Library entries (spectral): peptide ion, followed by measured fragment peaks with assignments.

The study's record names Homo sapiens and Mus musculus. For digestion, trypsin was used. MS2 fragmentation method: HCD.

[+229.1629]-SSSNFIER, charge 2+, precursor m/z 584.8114
110.07=52
112.09=54 <immonium R-NH3>
115.09=38
116.07=37
120.08=240 <immonium F>
154.06=38
156.08=78
158.09=113 <y1-NH3>
175.12=999 <y1>
186.15=45
188.16=67
230.17=431 <cleaved tag>
243.13=39 <internal IE>
269.12=111
287.14=118 <y2-NH3>
289.21=78 <a1>
301.21=43
302.69=45
304.16=45 <y2>
316.69=59
317.20=151 <b1>
375.22=73
376.28=61
381.21=51
398.26=42
400.22=50 <y3-NH3>
404.23=71 <b2>
417.25=44 <y3>
436.18=36 <internal SSNF>
442.75=75
456.75=109
478.27=78
491.27=119 <b3>
492.27=196
520.84=47
541.80=49
552.83=55
563.32=157
563.66=48
564.31=78 <y4>
569.81=52
575.81=111 <precursor-H2O++>
587.30=45 <b4-H2O>
605.31=781 <b4>
661.34=48
686.39=49
718.38=42
724.38=318 <a5>
752.22=38
752.38=710 <b5>
765.40=95
765.91=65
837.46=53 <a6>
852.42=125 <y7>
865.46=185 <b6>
939.45=190
966.49=66
983.51=43
993.47=63
994.49=200
996.48=48
1010.49=255
1011.49=634
1014.50=407
ID confidence: high

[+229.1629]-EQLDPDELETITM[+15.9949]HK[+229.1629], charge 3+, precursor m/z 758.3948
110.07=51 <immonium H>
185.09=35 <internal DP-CO>
187.14=62 <internal TI-CO>
197.13=30 <internal TI-H2O>
213.09=221 <internal DP>
215.14=52 <internal TI>
230.17=288 <cleaved tag>
243.13=66 <internal EL>
245.08=25 <internal DE>
257.17=150 <y2++>
280.16=25
298.18=43
298.69=43 <y3-CH4SO++>
314.13=51
326.17=49 <internal LDP>
330.69=51 <y3++>
331.22=26 <a1>
342.13=285 <internal PDE>
349.21=65 <y4-CH4SO++>
359.21=98 <b1>
376.27=491 <y1>
381.21=45 <y4++>
409.21=32
447.31=33
455.22=28
456.28=27
457.15=68 <internal DPDE>
473.33=27
487.27=126 <b2>
513.33=438 <y2>
528.33=31
528.75=51
530.35=46
572.36=29 <a3>
584.25=39 <internal PDELE>
596.37=203 <y3-CH4SO>
600.35=119 <b3>
659.38=30
660.37=85 <y3>
697.42=350 <y4-CH4SO>
715.38=999 <b4>
717.38=38
737.39=48
761.42=110 <y4>
774.48=42
810.50=83 <y5-CH4SO>
811.49=41
843.44=67
874.49=29 <y5>
875.51=34
911.55=92 <y6-CH4SO>
927.46=245 <b6>
975.55=38 <y6>
1028.51=40 <a7>
1040.59=70 <y7-CH4SO>
1056.50=440 <b7>
1142.57=27
1169.59=92 <b8>
1170.60=93 <b8 isotope>
1298.62=66
1299.62=100
1381.67=47 <b10-H2O>
1399.68=45 <b10>
1400.68=50
ID confidence: high

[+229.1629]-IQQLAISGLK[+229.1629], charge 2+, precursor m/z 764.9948
110.07=42
120.08=29
136.08=35
175.16=61
178.29=65
186.15=45
188.16=50
199.78=37
217.30=39
230.17=999 <cleaved tag>
248.18=52
315.26=203 <a1>
331.22=52
343.25=360 <b1>
358.00=53
372.90=47
376.28=493 <y1>
471.31=175 <b2>
488.35=60
489.36=68 <y2>
546.38=145 <y3>
571.38=71 <a3>
599.38=173 <b3>
633.41=255 <y4>
670.84=45
684.46=69 <a4>
712.46=122 <b4>
713.46=142
746.50=62 <y5>
747.51=85
756.98=187
783.50=160 <b5>
784.50=238
817.54=114 <y6>
818.54=143
828.52=63
874.51=66
896.58=80 <b6>
897.58=165
930.62=78 <y7>
931.63=104
984.60=79
1041.64=67
1059.68=98
1154.72=90
1186.74=69 <y9>
1187.74=142
1300.81=82
1359.29=51
1371.85=170
1372.86=262
1374.87=239
1375.85=158
ID confidence: high

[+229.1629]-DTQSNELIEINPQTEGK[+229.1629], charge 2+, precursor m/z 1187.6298
118.18=31
139.95=41
176.46=42
178.29=72
186.15=51
188.16=61
198.73=39
230.17=743 <cleaved tag>
248.18=50
273.21=55
345.20=331 <b1>
376.27=177 <y1>
402.21=50
418.25=128 <a2>
433.30=623 <y2>
446.24=202 <b2>
546.31=128 <a3>
562.34=227 <y3>
574.30=291 <b3>
591.34=43
633.34=113 <a4>
643.32=58 <b4-H2O>
660.40=48
661.34=166 <b4>
663.39=422 <y4>
678.36=67
747.38=93 <a5>
775.38=302 <b5>
791.44=63 <y5>
826.93=52
876.42=216 <a6>
888.50=999 <y6>
901.38=76
904.42=728 <b6>
984.53=87 <y7-H2O>
989.50=124 <a7>
1000.48=65 <b7-NH3>
1002.54=442 <y7>
1017.50=688 <b7>
1112.56=58 <b8-H2O>
1115.62=133 <y8>
1130.58=446 <b8>
1179.11=111 <precursor-NH3++>
1182.02=56
1244.67=161 <y9>
1259.63=561 <b9>
1357.76=83 <y10>
1372.70=178 <b10>
1469.73=68 <b11-NH3>
1470.81=71
1486.76=171 <b11>
ID confidence: high

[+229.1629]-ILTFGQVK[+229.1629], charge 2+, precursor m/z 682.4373
110.07=52
120.08=52 <immonium F>
134.09=20
136.07=25
173.15=54
175.12=41
175.16=48
177.69=19
178.30=37
188.16=42
230.17=999 <cleaved tag>
248.18=116
301.24=56
315.26=305 <a1>
329.24=78
342.27=41
343.25=489 <b1>
376.28=467 <y1>
428.34=41 <a2>
448.28=32
456.34=275 <b2>
475.35=159 <y2>
476.31=32
503.30=26
513.36=35
529.39=31 <a3>
539.38=30 <b3-H2O>
543.33=38
557.39=184 <b3>
572.35=25
581.32=56
589.39=27
603.41=51 <y3>
614.36=33
649.40=124
650.40=323
660.43=271 <y4>
661.42=45
673.43=72 <precursor-H2O++>
673.93=90 <precursor-NH3++>
676.46=39 <a4>
686.44=52 <b4-H2O>
703.44=42
704.46=72 <b4>
734.43=34
759.44=35
761.48=93 <b5>
800.44=91
807.49=192 <y5>
834.51=36
889.53=185 <b6>
899.50=43
908.54=306 <y6>
970.54=57
988.60=116 <b7>
989.59=39
1006.61=37
1021.62=309 <y7>
1035.61=31
1134.70=105
1135.73=41
1205.75=139
1206.74=377
1209.75=216
ID confidence: high

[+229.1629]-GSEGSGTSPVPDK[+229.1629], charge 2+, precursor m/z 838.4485
175.12=79
178.30=36
188.16=59
230.17=907 <cleaved tag>
248.18=41
273.21=30
287.19=62 <b1>
288.20=47
301.21=56
346.23=44 <a2>
374.22=80 <b2>
376.28=922 <y1>
387.27=35
388.24=32
404.23=32
431.23=52
433.24=29
433.30=108
434.24=32
434.30=135
458.31=42
475.27=107 <a3>
491.30=50 <y2>
503.27=220 <b3>
523.28=45
560.28=76 <b4>
562.36=35
588.35=999 <y3>
619.33=68
647.32=115 <b5>
687.43=42 <y4>
704.34=120 <b6>
709.42=52
761.37=49
777.39=93 <a7>
784.47=167 <y5>
787.38=44 <b7-H2O>
805.39=191 <b7>
816.43=31
820.46=102
821.44=68
823.95=29
829.44=136 <precursor-H2O++>
830.41=64
848.41=37
864.42=145 <a8>
871.51=90 <y6>
874.41=157 <b8-H2O>
892.42=340 <b8>
927.46=36
971.47=35 <b9-H2O>
989.48=47 <b9>
1060.54=246 <a10>
1088.54=360 <b10>
1160.55=30
1173.63=42 <y10>
1300.62=150 <b12>
1376.68=44
1389.71=29 <y12>
1446.72=59
1517.76=59
1518.75=148
1519.75=167
1521.76=151
ID confidence: high